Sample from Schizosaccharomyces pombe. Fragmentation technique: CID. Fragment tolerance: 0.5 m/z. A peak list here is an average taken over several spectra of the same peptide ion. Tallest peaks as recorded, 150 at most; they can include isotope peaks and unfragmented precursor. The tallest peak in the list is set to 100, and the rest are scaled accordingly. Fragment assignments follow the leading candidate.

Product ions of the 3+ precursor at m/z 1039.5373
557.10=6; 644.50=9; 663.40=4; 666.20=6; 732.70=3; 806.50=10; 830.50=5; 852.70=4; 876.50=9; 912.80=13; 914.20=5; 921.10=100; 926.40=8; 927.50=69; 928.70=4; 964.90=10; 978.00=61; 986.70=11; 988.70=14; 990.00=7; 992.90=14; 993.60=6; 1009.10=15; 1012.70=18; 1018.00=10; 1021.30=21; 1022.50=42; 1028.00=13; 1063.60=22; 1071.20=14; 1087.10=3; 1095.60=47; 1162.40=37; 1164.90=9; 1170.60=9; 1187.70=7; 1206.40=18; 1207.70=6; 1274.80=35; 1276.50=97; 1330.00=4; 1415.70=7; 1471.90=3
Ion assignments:
644.50 y6
830.50 y8
921.10 y18^2
927.50 y9
978.00 y19^2
1028.00 y20^2
1063.60 b11
1095.60 b22^2
1187.70 y11
1274.80 y12
1276.50 b13
Leading candidate: ILC[+57.0215]AVGYSGAAVNPPATTVSFIPADGTEPLK (strong, 90%)
PTMs: carbamidomethylation on C3
Formula: C140H222N34O44S
Calculated monoisotopic mass: 3115.5900 Da
From protein: Arginine biosynthesis bifunctional protein ArgJ, mitochondrial (SPBC1271.14, O94346)
Residues: 358-388
Order taken from the database: I1-A11, P14-V19, F21-I22, A24-D25, G26-K31